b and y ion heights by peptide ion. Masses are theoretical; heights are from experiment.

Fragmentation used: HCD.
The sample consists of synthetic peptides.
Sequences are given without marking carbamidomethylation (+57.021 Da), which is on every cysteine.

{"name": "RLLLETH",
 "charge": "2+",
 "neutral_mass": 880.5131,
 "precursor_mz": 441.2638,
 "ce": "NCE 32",
 "peak_list": [[156.077, 100.0, "y1"], [257.124, 27.0, "y2"], [270.192, 2.0, "b2"], [383.277, 7.0, "b3"], [386.167, 3.0, "y3"], [496.361, 16.0, "b4"], [499.251, 2.0, "y4"], [612.335, 1.0, "y5"], [625.403, 57.0, "b5"], [725.419, 2.0, "y6"], [726.451, 26.0, "b6"]]}

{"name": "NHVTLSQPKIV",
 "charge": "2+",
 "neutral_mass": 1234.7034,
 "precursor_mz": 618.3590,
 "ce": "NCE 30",
 "peak_list": [[118.086, 3.0, "y1"], [231.170, 9.0, "y2"], [252.109, 100.0, "b2"], [351.178, 56.0, "b3"], [359.265, 5.0, "y3"], [452.225, 17.0, "b4"], [456.318, 48.0, "y4"], [559.819, 58.0, "b10^2"], [561.338, 12.0, "y10^2"], [565.309, 15.0, "b5"], [652.341, 10.0, "b6"], [671.409, 6.0, "y6"], [780.400, 44.0, "b7"], [784.493, 8.0, "y7"], [885.540, 43.0, "y8"], [984.609, 37.0, "y9"], [1005.548, 7.0, "b9"]]}

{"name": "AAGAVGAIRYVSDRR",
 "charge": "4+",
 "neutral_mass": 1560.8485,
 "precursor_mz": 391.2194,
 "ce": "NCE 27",
 "peak_list": [[143.081, 10.0, "b2"], [166.114, 8.0, "y2^2"], [175.119, 5.0, "y1"], [200.103, 5.0, "b3"], [331.220, 2.0, "y2"], [398.223, 6.0, "y10^3"], [431.246, 24.0, "y11^3"], [454.925, 13.0, "y12^3"], [473.932, 100.0, "y13^3"], [497.611, 24.0, "y14^3"], [568.320, 3.0, "y9^2"], [596.831, 18.0, "y10^2"], [632.347, 1.0, "y5"], [646.365, 6.0, "y11^2"], [710.394, 1.0, "y13^2"]]}

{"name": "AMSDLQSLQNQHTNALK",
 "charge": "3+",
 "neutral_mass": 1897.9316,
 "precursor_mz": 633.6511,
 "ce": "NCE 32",
 "peak_list": [[147.113, 52.0, "y1"], [203.085, 100.0, "b2"], [260.197, 31.0, "y2"], [290.117, 18.0, "b3"], [331.234, 18.0, "y3"], [342.195, 2.0, "y6^2"], [405.144, 19.0, "b4"], [445.277, 23.0, "y4"], [463.246, 7.0, "y8^2"], [527.275, 15.0, "y9^2"], [546.325, 38.0, "y5"], [583.817, 20.0, "y10^2"], [627.333, 67.0, "y11^2"], [646.286, 2.0, "b6"], [691.363, 24.0, "y12^2"], [733.319, 1.0, "b7"], [747.905, 24.0, "y13^2"], [805.418, 14.0, "y14^2"], [811.442, 14.0, "y7"], [848.934, 47.0, "y15^2"], [925.485, 41.0, "y8"], [1053.544, 30.0, "y9"], [1088.504, 2.0, "b10"], [1166.628, 17.0, "y10"], [1253.660, 35.0, "y11"], [1381.718, 4.0, "y12"]]}

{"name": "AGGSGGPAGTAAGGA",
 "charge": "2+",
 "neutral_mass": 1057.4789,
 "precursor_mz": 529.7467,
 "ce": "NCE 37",
 "peak_list": [[129.066, 26.0, "b2"], [147.076, 100.0, "y2"], [186.087, 28.0, "b3"], [204.098, 58.0, "y3"], [273.119, 9.0, "b4"], [275.135, 20.0, "y4"], [346.172, 7.0, "y5"], [387.162, 8.0, "b6"], [447.220, 4.0, "y6"], [484.215, 6.0, "b7"], [504.241, 4.0, "y7"], [555.252, 8.0, "b8"], [612.274, 6.0, "b9"], [672.331, 5.0, "y9"], [713.321, 14.0, "b10"], [729.353, 3.0, "y10"], [784.358, 20.0, "b11"]]}

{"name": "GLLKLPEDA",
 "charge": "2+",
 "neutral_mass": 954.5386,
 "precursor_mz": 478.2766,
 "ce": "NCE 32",
 "peak_list": [[171.113, 35.0, "b2"], [205.082, 53.0, "y2"], [284.197, 15.0, "b3"], [334.124, 4.0, "y3"], [412.292, 10.0, "b4"], [431.177, 100.0, "y4"], [525.376, 51.0, "b5"], [544.261, 24.0, "y5"], [622.429, 3.0, "b6"], [672.356, 28.0, "y6"], [751.471, 14.0, "b7"], [785.440, 38.0, "y7"], [866.498, 5.0, "b8"]]}

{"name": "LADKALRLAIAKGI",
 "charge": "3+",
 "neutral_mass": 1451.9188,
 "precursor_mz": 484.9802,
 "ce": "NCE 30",
 "peak_list": [[132.102, 14.3, "y1"], [185.128, 31.4, "b2"], [189.123, 31.4, "y2"], [300.155, 11.4, "b3"], [317.218, 20.0, "y3"], [384.740, 8.6, "b7^2"], [388.255, 14.3, "y4"], [421.285, 2.9, "y8^2"], [441.282, 11.4, "b8^2"], [476.801, 20.0, "b9^2"], [477.827, 11.4, "y9^2"], [499.287, 5.7, "b5"], [501.340, 5.7, "y5"], [513.345, 40.0, "y10^2"], [533.343, 11.4, "b10^2"], [568.861, 17.1, "b11^2"], [577.393, 40.0, "y11^2"], [632.909, 20.0, "b12^2"], [634.906, 85.7, "y12^2"], [661.419, 20.0, "b13^2"], [670.425, 100.0, "y13^2"], [768.473, 5.7, "b7"], [881.557, 8.6, "b8"], [952.594, 25.7, "b9"], [1025.683, 2.9, "y10"], [1065.678, 5.7, "b10"], [1136.715, 8.6, "b11"]]}

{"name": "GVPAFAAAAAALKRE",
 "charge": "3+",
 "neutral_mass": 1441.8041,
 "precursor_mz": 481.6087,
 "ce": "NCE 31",
 "peak_list": [[157.097, 11.1, "b2"], [273.174, 3.7, "y4^2"], [304.162, 5.6, "y2"], [308.692, 7.4, "y5^2"], [344.211, 9.3, "y6^2"], [379.730, 7.4, "y7^2"], [415.248, 11.1, "y8^2"], [432.257, 11.1, "y3"], [450.767, 25.9, "y9^2"], [486.285, 38.9, "y10^2"], [545.341, 18.5, "y4"], [559.819, 100.0, "y11^2"], [595.338, 68.5, "y12^2"], [616.378, 25.9, "y5"], [643.864, 51.9, "y13^2"], [687.415, 25.9, "y6"], [758.452, 24.1, "y7"], [829.489, 20.4, "y8"], [900.526, 16.7, "y9"], [971.563, 11.1, "y10"], [1118.632, 5.6, "y11"]]}

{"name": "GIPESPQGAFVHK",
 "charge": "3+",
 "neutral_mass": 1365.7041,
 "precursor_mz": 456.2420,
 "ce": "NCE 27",
 "peak_list": [[147.113, 10.2, "y1"], [171.113, 22.7, "b2"], [265.658, 10.2, "y4^2"], [284.172, 23.9, "y2"], [301.176, 4.5, "y5^2"], [329.687, 9.1, "y6^2"], [383.240, 15.9, "y3"], [393.716, 2.3, "y7^2"], [442.243, 22.7, "y8^2"], [485.759, 33.0, "y9^2"], [530.309, 40.9, "y4"], [550.280, 9.1, "y10^2"], [581.293, 3.4, "b6"], [598.807, 100.0, "y11^2"], [601.346, 11.4, "y5"], [658.367, 53.4, "y6"], [786.426, 4.5, "y7"], [883.478, 40.9, "y8"], [970.510, 34.1, "y9"], [1099.553, 6.8, "y10"]]}

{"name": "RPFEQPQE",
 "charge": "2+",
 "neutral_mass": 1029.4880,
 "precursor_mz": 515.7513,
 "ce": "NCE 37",
 "peak_list": [[148.060, 14.0, "y1"], [254.161, 17.0, "b2"], [265.640, 2.0, "b4^2"], [276.119, 5.0, "y2"], [329.669, 3.0, "b5^2"], [373.172, 16.0, "y3"], [401.230, 18.0, "b3"], [530.272, 69.0, "b4"], [658.331, 100.0, "b5"], [755.383, 4.0, "b6"], [883.442, 4.0, "b7"]]}